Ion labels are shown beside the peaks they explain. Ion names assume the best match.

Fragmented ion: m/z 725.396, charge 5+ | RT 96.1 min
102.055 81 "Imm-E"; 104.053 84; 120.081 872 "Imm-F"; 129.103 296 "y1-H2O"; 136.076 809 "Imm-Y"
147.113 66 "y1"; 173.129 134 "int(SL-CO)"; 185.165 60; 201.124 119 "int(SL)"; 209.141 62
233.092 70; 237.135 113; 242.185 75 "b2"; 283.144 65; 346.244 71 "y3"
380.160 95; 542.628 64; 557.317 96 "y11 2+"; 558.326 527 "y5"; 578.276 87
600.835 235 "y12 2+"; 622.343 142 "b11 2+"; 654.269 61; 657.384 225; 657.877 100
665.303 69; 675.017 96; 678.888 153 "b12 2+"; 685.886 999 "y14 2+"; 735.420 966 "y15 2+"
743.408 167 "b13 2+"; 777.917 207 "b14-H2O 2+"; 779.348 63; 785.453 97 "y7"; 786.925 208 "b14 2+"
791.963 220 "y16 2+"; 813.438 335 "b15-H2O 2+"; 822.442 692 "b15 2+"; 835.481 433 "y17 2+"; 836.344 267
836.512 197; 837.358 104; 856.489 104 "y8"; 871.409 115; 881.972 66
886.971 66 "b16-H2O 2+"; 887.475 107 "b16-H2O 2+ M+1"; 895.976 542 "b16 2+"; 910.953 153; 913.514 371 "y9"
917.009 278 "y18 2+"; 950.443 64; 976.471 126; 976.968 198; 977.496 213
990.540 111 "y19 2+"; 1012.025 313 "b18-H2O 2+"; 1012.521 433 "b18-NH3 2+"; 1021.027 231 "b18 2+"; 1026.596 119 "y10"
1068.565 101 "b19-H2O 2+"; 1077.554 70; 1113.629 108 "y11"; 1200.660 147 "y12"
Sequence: LKASLDRPFTNLESAFYSIVGLSSLGAQVPDAKK
Probability correct: 0.99
Mods: none; Elemental formula: C164H264N42O50; Monoisotopic mass: 3621.9406 Da; Share of listed intensity explained: 79%; Cleavages seen: 20 of 33; Protein match: Dolichyl-diphosphooligosaccharide--protein glycosyltransferase subunit 2 (RPN2, P04844); Location: 37-70; Protein's organism: Homo sapiens; Precursor neutral mass: 3621.944 Da
Further peaks fit a co-eluting peptide: HVPFDQFIQLVAHAGC(+57.02)MIGNSSC(+57.02)GVR, charge 4, m/z 725.85; its peaks: 237.135 b2 | 578.276 y5 | 665.303 y6 | 779.348 y7 | 871.409 b7

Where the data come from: Organism: Homo sapiens. The sample: extract: K-GG peptide immunoprecipitation; treatment: none. The proteins underwent trypsin digestion. For these spectra the fragmentation method was HCD.